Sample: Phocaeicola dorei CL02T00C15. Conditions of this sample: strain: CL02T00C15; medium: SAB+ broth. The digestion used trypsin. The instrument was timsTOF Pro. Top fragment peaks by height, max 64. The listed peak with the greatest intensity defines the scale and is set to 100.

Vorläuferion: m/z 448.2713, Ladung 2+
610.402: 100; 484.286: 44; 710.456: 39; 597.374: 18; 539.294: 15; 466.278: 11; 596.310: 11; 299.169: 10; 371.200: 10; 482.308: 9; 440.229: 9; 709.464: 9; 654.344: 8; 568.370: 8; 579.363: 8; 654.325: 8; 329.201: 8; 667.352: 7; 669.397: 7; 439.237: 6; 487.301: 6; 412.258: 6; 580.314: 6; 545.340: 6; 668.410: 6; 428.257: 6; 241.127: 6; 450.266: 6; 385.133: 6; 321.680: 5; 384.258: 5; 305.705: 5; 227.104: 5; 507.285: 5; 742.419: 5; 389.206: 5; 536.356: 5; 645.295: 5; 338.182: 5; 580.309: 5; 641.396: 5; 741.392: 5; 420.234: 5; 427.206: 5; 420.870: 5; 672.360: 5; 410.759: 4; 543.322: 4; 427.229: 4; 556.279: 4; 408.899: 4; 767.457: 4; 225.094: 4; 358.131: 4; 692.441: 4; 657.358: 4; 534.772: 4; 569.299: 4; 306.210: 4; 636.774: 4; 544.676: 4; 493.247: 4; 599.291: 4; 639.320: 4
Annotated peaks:
b3	299.169
int(LSH)	338.182
y3	371.200
a4	384.258
y7-H2O^2	410.759
b4	412.258
y4-H2O	466.278
y4	484.286
y5-H2O	579.363
y5	597.374
y6-H2O	692.441
y6	710.456
Top candidate: GQLILSHK - 95%
PTMs: none | Mass error: -0.7 ppm | Backbone bonds with an ion: 4 of 7 | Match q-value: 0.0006 | Neutral mass: 894.528 Da